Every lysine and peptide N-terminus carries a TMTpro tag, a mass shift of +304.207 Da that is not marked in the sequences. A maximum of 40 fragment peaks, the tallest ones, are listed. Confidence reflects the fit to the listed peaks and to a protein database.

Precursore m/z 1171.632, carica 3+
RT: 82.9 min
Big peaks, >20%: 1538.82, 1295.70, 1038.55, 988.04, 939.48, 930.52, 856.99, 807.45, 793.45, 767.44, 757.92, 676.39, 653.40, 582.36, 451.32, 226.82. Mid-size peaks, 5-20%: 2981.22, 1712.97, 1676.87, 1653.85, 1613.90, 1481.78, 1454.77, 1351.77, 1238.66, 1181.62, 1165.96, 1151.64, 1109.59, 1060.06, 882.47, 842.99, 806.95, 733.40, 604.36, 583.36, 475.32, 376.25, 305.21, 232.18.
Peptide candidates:
* AVEEKADYVVFN(deam)GSVGSLVGDNAMK (99%)
Elemental formula: C137[13C]21H253N31[15N]6O49S
Calculated mass: 3511.8690 Da
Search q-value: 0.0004
Taxon: Bdellovibrio bacteriovorus
Fragment assignments: 305.21 (whole tag), 376.25 (b1), 451.32 (y1), 475.32 (b2), 582.36 (y2), 583.36 (b5(2+)), 604.36 (b3), 653.40 (y3), 676.39 (b7(2+)), 733.40 (b4), 757.92 (b8(2+)), 767.44 (y4), 807.45 (b9(2+)), 856.99 (b10(2+)), 882.47 (y5), 930.52 (b11(2+)), 939.48 (y6), 988.04 (b12(2+)), 1038.55 (y7), 1060.06 (b14(2+)), 1109.59 (b15(2+)), 1151.64 (y8), 1165.96 (prec-NH3(3+)), 1181.62 (b17(2+)), 1238.66 (y9), 1295.70 (y10), 1351.77 (b7), 1481.78 (y12), 1538.82 (y13), 1613.90 (b9), 1653.85 (y14), 1712.97 (b10)

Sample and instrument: The digesting enzyme was trypsin. What were the spectra measured on? Orbitrap Fusion Lumos.